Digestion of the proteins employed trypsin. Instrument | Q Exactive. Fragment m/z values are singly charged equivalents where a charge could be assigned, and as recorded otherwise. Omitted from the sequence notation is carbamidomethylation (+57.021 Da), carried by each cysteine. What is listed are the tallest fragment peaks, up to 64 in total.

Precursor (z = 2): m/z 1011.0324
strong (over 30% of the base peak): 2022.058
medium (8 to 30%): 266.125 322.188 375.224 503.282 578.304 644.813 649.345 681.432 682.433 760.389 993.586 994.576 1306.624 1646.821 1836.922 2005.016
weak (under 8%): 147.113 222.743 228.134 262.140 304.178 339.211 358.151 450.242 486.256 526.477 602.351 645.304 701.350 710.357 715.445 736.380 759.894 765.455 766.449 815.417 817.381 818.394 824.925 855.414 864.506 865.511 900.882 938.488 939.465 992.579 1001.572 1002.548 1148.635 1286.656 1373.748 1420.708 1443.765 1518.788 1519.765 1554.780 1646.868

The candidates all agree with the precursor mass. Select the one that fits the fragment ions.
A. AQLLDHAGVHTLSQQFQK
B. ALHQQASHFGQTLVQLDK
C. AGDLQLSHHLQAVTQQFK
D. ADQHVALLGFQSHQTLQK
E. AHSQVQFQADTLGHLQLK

Selected: B, ALHQQASHFGQTLVQLDK.

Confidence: firm
Assigned peaks: y1 at 147.113, internal-VQ at 228.134, y2 at 262.140, internal-HQ at 266.125, b3-18 at 304.178, b3 at 322.188, y3 at 375.224, b4 at 450.242, y4-17 at 486.256, y4 at 503.282, b5 at 578.304, y5 at 602.351, b12-18^2 at 644.813, b12-17^2 at 645.304, b6 at 649.345, b13-18^2 at 701.350, b13^2 at 710.357, y6 at 715.445, b7 at 736.380, b14^2 at 759.894, b15-17^2 at 815.417, b8-18 at 855.414, y9 at 1001.572, y10 at 1148.635, b12 at 1306.624, y13 at 1443.765, b14 at 1518.788, y14-17 at 1554.780, b15 at 1646.821, y16 at 1836.922